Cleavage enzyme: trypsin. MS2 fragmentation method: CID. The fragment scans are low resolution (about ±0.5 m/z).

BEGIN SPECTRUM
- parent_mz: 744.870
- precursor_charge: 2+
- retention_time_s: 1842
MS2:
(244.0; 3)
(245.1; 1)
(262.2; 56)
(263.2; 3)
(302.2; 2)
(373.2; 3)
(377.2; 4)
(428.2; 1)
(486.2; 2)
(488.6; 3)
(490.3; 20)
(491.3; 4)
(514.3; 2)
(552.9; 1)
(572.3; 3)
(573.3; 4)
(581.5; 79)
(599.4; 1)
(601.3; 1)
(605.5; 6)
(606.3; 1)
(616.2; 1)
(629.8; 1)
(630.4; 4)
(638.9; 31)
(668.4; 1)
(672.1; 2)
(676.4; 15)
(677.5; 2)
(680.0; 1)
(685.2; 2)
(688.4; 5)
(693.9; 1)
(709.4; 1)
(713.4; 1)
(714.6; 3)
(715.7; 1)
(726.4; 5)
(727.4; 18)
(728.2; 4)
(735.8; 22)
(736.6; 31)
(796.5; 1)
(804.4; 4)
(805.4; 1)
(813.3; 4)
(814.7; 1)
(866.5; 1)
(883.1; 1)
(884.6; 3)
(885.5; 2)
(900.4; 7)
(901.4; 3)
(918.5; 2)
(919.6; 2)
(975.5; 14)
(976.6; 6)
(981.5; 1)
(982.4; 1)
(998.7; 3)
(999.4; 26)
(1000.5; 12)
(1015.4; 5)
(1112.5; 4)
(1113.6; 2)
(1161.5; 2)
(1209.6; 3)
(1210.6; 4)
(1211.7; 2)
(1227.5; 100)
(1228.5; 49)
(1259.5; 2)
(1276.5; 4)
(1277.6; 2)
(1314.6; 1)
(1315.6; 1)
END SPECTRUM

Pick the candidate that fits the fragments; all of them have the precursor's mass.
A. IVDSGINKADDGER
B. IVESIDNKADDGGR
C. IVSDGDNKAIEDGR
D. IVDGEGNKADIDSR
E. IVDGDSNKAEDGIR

Candidate D: IVDGEGNKADIDSR. Matches (b and y ions) = 6 for A, 6 for B, 6 for C, 23 for D and 10 for E.

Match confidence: 0.99
What each peak is: {"244.0": "y(2)-H2O+", "262.2": "y(2)+", "377.2": "y(3)+", "490.3": "y(4)+", "491.3": "y(4)+ isotope", "581.5": "y(11)++", "638.9": "y(12)++", "676.4": "y(6)+", "677.5": "y(6)+ isotope", "688.4": "y(13)++", "735.8": "precursor-H2O++", "804.4": "y(7)+", "805.4": "y(7)+ isotope", "813.3": "b(8)+", "884.6": "b(9)+", "885.5": "b(9)+ isotope", "900.4": "y(8)-H2O+", "918.5": "y(8)+", "919.6": "y(8)+ isotope", "975.5": "y(9)+", "976.6": "y(9)+ isotope", "999.4": "b(10)+", "1000.5": "b(10)+ isotope", "1112.5": "b(11)+", "1113.6": "b(11)+ isotope", "1161.5": "y(11)+", "1209.6": "b(12)-H2O+", "1210.6": "b(12)-NH3+", "1211.7": "b(12)-NH3+ isotope", "1227.5": "b(12)+", "1228.5": "b(12)+ isotope", "1276.5": "y(12)+", "1277.6": "y(12)+ isotope"}